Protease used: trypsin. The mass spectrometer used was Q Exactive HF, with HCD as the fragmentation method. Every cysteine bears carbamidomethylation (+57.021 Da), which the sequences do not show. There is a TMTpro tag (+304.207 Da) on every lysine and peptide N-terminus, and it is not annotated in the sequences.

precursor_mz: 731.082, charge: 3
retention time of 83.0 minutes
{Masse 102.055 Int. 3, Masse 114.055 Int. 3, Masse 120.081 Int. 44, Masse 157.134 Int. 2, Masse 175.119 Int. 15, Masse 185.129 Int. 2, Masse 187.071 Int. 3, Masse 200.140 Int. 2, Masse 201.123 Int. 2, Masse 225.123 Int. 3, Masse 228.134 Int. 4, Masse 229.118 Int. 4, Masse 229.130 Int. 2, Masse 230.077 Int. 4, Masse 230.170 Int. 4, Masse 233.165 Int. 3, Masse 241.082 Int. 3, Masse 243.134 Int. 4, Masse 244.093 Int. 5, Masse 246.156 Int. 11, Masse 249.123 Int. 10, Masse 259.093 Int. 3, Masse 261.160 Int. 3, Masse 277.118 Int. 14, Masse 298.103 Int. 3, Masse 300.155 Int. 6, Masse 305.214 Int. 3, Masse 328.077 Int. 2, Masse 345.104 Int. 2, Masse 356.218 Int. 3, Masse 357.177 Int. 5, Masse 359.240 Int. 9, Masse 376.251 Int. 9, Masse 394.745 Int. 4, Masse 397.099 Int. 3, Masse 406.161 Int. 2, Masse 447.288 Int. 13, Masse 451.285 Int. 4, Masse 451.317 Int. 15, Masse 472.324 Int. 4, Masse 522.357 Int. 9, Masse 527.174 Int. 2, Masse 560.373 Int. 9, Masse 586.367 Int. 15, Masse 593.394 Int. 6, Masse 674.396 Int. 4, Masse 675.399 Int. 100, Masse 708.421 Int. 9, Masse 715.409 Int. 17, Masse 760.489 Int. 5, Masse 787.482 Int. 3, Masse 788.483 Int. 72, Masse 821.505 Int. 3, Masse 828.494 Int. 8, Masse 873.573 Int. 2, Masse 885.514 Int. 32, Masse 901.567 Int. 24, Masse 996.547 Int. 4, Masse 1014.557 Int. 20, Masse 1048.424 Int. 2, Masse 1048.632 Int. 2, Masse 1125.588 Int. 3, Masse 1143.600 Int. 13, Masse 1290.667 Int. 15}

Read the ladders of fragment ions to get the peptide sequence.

Charge 3+ and m/z 731.082 put the neutral mass of the precursor at 2190.224 Da.

y ladder from the C-terminus, baseline water + proton = 19.018:
y1 175.119: +156.101 = R
y2 246.156: +71.037 = A
y3 359.240: +113.084 = L/I
y4 472.324: +113.084 = L/I
y5 586.367: +114.043 = N
y6 715.409: +129.042 = E
y7 828.494: +113.085 = L/I
y8 885.514: +57.020 = G
y9 1014.557: +129.043 = E
y10 1143.600: +129.043 = E
y11 1290.667: +147.067 = F
Between the last y ion and the whole peptide (MH+): 900.56 = a gap, not read here

b ladder (N-terminus first), start = proton (1.007):
b1 376.251: +375.244 = A with the terminal +304.21
b2 447.288: +71.037 = A
b3 560.373: +113.085 = L/I
b4 675.399: +115.026 = D
b5 788.483: +113.084 = L/I
b6 901.567: +113.084 = L/I
b7 1048.632: +147.065 = F

The sequence assigned to this spectrum is AALDLIFEEGLENIIAR, and its computed mass is 2190.222 Da. The mass differences alone cannot distinguish L from I.

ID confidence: confident
Fragment assignments: immonium E at 102.055, immonium F at 120.081, internal-AL-CO at 157.134, y1 at 175.119, internal-AL at 185.129, internal-EG at 187.071, internal-NI-CO at 200.140, internal-LD-CO at 201.123, internal-LE-H2O at 225.123, internal-NI at 228.134, internal-LD at 229.118, y2-NH3 at 229.130, internal-IF-CO at 233.165, internal-EE-H2O at 241.082, internal-LE at 243.134, internal-EN at 244.093, y2 at 246.156, internal-FE-CO at 249.123, internal-EE at 259.093, internal-IF at 261.160, internal-FE at 277.118, internal-ALD at 300.155, cleaved tag at 305.214, internal-LEN at 357.177, y3 at 359.240, b1 at 376.251, internal-FEE at 406.161, b2 at 447.288, y4 at 472.324, b3 at 560.373, y5 at 586.367, b4 at 675.399, y6 at 715.409, a5 at 760.489, b5 at 788.483, y7 at 828.494, a6 at 873.573, y8 at 885.514, b6 at 901.567, y9-H2O at 996.547, y9 at 1014.557, b7 at 1048.632, y10-H2O at 1125.588, y10 at 1143.600, y11 at 1290.667